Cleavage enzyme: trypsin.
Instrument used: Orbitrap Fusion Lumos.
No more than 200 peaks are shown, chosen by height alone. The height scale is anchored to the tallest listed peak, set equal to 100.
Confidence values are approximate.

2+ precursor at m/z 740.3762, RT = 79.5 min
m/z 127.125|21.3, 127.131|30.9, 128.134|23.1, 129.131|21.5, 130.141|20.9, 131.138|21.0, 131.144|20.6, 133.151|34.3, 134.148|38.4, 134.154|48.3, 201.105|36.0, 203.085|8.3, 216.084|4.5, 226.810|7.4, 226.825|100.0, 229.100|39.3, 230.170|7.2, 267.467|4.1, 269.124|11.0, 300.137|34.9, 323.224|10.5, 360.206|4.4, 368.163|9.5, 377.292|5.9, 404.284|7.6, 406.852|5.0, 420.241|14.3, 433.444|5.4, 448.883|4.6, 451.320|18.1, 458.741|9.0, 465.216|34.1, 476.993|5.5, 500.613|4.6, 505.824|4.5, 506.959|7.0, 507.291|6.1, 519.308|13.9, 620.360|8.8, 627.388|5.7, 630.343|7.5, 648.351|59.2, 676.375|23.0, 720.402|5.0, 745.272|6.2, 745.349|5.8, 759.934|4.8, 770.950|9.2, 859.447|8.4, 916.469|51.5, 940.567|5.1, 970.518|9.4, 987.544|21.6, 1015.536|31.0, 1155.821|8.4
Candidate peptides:
  [TMTpro]-DVEPNGVPMAF (prob. 0.99)
Modified residues: a TMTpro tag on the N-terminus | Elemental formula: C60[13C]7H103N13[15N]2O20S | Calculated monoisotopic mass: 1478.7400 Da | Intensity explained: 60% | Backbone bonds with an ion: 7 of 10 | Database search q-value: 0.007 | Species: Bdellovibrio bacteriovorus | Precursor neutral mass: 1478.738 Da
Ion assignments:
- 127.125: reporter ion
- 127.131: reporter ion
- 128.134: reporter ion
- 129.131: reporter ion
- 130.141: reporter ion
- 131.138: reporter ion
- 131.144: reporter ion
- 133.151: reporter ion
- 134.148: reporter ion
- 134.154: reporter ion
- 269.124: int. PNG
- 300.137: int. PMA
- 368.163: y3
- 420.241: b1
- 465.216: y4
- 519.308: b2
- 620.360: a3
- 630.343: b3-H2O
- 648.351: b3
- 859.447: b5
- 916.469: b6
- 987.544: a7
- 1015.536: b7